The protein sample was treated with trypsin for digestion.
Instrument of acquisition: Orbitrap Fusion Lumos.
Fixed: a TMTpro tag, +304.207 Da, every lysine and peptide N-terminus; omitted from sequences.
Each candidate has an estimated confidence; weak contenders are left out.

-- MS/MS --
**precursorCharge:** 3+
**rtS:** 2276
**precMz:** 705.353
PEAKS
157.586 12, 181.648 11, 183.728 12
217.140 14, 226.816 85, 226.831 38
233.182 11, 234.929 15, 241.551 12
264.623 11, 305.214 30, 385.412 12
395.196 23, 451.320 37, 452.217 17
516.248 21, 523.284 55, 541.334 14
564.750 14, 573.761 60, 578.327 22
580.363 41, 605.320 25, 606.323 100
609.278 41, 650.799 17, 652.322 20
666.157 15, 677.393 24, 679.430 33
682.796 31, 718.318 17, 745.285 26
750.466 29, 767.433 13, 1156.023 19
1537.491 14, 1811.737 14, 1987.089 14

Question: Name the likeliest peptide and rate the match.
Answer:
#1 W[Dioxidation]EHNQDAM[Oxidation]AVEK (highly likely, 90%)

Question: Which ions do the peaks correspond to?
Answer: tag ion (305.214), b3++ (395.196), y1+ (451.320), b4++ (452.217), b5++ (516.248), b1+ (523.284), b6-H2O++ (564.750), b6++ (573.761), y2+ (580.363), y8++ (606.323), b7++ (609.278), b2+ (652.322), y3+ (679.430), b8++ (682.796), b9++ (718.318), y4+ (750.466)

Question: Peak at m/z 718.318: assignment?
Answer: The identity of the m/z 718.318 peak is b9++: the first 9 residues (WEHNQDAMA), charge 2+.

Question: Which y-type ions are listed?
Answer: y1, y2, y3, y4 and y8.

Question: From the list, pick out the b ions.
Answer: b1, b2, b3, b4, b5, b6, b7, b8 and b9.